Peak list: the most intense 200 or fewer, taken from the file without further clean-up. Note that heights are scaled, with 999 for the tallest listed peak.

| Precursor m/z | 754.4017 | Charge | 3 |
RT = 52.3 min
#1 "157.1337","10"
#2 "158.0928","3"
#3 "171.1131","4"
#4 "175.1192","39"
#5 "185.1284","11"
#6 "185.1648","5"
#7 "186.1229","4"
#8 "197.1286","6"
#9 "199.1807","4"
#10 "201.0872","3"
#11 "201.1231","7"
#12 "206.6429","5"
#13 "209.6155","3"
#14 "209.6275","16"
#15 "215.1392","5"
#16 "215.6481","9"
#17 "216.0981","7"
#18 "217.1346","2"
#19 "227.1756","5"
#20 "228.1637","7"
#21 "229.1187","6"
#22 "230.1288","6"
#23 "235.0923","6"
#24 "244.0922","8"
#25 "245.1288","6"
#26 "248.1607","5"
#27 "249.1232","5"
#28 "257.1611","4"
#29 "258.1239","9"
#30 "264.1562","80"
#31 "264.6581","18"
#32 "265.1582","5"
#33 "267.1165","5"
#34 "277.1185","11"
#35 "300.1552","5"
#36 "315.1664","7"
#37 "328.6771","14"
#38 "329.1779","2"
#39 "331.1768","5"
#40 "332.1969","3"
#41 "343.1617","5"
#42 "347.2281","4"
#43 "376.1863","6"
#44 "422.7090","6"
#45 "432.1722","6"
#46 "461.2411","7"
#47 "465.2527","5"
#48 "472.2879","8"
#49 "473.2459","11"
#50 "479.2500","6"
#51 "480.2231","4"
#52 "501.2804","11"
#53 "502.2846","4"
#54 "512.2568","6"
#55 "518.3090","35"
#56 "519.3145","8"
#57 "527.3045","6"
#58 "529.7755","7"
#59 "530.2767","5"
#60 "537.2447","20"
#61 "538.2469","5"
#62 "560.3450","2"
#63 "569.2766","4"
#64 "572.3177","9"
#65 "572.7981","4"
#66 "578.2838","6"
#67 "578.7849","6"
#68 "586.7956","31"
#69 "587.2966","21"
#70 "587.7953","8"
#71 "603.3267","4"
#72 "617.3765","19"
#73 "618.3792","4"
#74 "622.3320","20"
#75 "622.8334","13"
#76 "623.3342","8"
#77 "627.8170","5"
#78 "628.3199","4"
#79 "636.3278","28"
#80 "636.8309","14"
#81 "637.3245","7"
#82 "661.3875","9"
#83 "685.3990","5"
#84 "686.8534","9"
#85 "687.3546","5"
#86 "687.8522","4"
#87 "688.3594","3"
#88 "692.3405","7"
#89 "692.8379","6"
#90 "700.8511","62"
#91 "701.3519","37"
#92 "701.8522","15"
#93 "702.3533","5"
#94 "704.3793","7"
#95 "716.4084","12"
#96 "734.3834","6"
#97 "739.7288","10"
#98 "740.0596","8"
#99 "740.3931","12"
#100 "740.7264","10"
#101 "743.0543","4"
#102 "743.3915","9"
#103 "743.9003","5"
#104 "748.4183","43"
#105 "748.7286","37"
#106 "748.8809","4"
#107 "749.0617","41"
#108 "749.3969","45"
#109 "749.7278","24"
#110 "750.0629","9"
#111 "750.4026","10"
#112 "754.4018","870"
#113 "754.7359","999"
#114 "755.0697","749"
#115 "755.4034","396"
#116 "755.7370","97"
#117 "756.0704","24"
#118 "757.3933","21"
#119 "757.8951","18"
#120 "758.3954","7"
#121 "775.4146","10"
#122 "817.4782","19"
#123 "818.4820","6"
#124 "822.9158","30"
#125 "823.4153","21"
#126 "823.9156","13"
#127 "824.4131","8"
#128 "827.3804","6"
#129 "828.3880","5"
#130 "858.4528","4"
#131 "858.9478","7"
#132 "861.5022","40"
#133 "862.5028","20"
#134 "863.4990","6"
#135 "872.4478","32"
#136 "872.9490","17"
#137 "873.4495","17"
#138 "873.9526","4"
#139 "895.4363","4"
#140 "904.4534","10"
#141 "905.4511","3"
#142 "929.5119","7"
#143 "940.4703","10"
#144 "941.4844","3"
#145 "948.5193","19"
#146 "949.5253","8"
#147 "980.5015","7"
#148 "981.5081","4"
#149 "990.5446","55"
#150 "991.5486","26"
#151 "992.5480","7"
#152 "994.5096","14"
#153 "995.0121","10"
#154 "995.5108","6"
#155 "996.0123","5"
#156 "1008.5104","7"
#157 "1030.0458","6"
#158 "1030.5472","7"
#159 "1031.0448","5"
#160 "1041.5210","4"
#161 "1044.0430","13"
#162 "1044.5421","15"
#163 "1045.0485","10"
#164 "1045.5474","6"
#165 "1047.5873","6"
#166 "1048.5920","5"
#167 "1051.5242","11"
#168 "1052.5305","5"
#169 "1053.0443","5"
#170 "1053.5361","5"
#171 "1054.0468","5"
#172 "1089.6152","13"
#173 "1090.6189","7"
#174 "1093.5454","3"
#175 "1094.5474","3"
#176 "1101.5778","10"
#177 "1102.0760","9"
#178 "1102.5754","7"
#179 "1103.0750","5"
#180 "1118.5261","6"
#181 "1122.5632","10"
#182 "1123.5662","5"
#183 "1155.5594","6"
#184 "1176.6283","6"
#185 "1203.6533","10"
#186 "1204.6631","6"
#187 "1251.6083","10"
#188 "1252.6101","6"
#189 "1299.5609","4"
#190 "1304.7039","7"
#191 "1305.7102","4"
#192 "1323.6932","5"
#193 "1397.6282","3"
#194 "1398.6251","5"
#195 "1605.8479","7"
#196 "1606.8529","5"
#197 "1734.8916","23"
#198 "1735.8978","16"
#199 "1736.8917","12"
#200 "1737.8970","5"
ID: RVRDEMGLTNVEIMVPFVR
Reliability: 99%
Modified residues: none; Chemical formula: C98H165N29O28S2; Calculated mass: 2260.1820 Da; Error: +0.5 ppm; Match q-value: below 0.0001; Observed mass: 2260.183 Da; Order not fixed by the main ion series: R1-R3, M6-G7, P16-F17
Explained peaks: 175.1192 = y1, 518.3090 = y4, 617.3765 = y5, 748.4183 = y6, 861.5022 = y7, 990.5446 = y8, 1089.6152 = y9, 1203.6533 = y10, 1304.7039 = y11, 1605.8479 = y14, 1734.8916 = y15, 206.6429 = b3^2+, 527.3045 = b4, 264.1562 = b4^2+, 328.6771 = b5^2+, 422.7090 = b7^2+, 479.2500 = b8^2+, 529.7755 = b9^2+, 586.7956 = b10^2+, 636.3278 = b11^2+, 700.8511 = b12^2+, 757.3933 = b13^2+, 822.9158 = b14^2+, 872.4478 = b15^2+, 994.5096 = b17^2+, 1044.0430 = b18^2+, 158.0928 = y1-NH3, 257.1611 = y2-NH3, 501.2804 = y4-NH3, 858.9478 = y15-H2O^2+, 827.3804 = b7-NH3, 940.4703 = b8-NH3, 1041.5210 = b9-NH3, 1155.5594 = b10-NH3, 578.2838 = b10-NH3^2+, 627.8170 = b11-NH3^2+, 692.3405 = b12-NH3^2+, 748.8809 = b13-NH3^2+, 748.7286 = precursor-NH3^3+, 754.4018 = precursor^3+, 171.1131 = internal-GL, 197.1286 = internal-VP, 201.1231 = internal-VE-CO, 215.1392 = internal-LT, 216.0981 = internal-TN, 217.1346 = internal-PF-CO, 229.1187 = internal-VE, 245.1288 = internal-PF, 315.1664 = internal-TNV, 343.1617 = internal-NVE, 473.2459 = internal-VEIM, 264.6581 = b4^2+ isotope, 265.1582 = b4^2+ 2nd isotope, 329.1779 = b5^2+ isotope, 502.2846 = y4-NH3 isotope, 519.3145 = y4 isotope, 530.2767 = b9^2+ isotope, 578.7849 = b10-NH3^2+ isotope, 587.2966 = b10^2+ isotope, 587.7953 = b10^2+ 2nd isotope, 618.3792 = y5 isotope, 628.3199 = b11-NH3^2+ isotope, 636.8309 = b11^2+ isotope, 692.8379 = b12-NH3^2+ isotope, 701.3519 = b12^2+ isotope, 701.8522 = b12^2+ 2nd isotope, 702.3533 = b12^2+ 3rd isotope, 749.0617 = precursor-NH3^3+ isotope, 749.3969 = precursor-NH3^3+ 2nd isotope, 749.7278 = precursor-NH3^3+ 3rd isotope, 754.7359 = precursor^3+ isotope, 755.0697 = precursor^3+ 2nd isotope, 755.4034 = precursor^3+ 3rd isotope, 757.8951 = b13^2+ isotope, 758.3954 = b13^2+ 2nd isotope, 823.4153 = b14^2+ isotope, 823.9156 = b14^2+ 2nd isotope, 824.4131 = b14^2+ 3rd isotope, 828.3880 = b7-NH3 isotope, 862.5028 = y7 isotope, 863.4990 = y7 2nd isotope, 872.9490 = b15^2+ isotope, 873.4495 = b15^2+ 2nd isotope, 873.9526 = b15^2+ 3rd isotope, 991.5486 = y8 isotope, 992.5480 = y8 2nd isotope, 995.0121 = b17^2+ isotope, 995.5108 = b17^2+ 2nd isotope, 996.0123 = b17^2+ 3rd isotope, 1044.5421 = b18^2+ isotope, 1045.0485 = b18^2+ 2nd isotope, 1045.5474 = b18^2+ 3rd isotope, 1090.6189 = y9 isotope, 1204.6631 = y10 isotope, 1305.7102 = y11 isotope, 1606.8529 = y14 isotope, 1735.8978 = y15 isotope, 1736.8917 = y15 2nd isotope, 1737.8970 = y15 3rd isotope

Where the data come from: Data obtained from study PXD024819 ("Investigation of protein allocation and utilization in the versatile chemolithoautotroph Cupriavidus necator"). This one is from Cupriavidus necator H16. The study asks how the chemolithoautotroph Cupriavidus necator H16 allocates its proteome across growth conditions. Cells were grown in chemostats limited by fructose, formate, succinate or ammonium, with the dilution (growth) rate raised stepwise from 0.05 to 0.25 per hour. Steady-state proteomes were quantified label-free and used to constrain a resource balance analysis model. Recorded for this sample: strain: H16 (DSM 428); genome: GCA_000009285.2; material: whole cells; setting: chemostat steady state; medium: minimal medium, ammonium limitation (fructose carbon source); dilution rate: 0.25 per hour. Proteolytic enzyme: trypsin. Tandem mass spectra were obtained on Q Exactive HF by means of HCD fragmentation.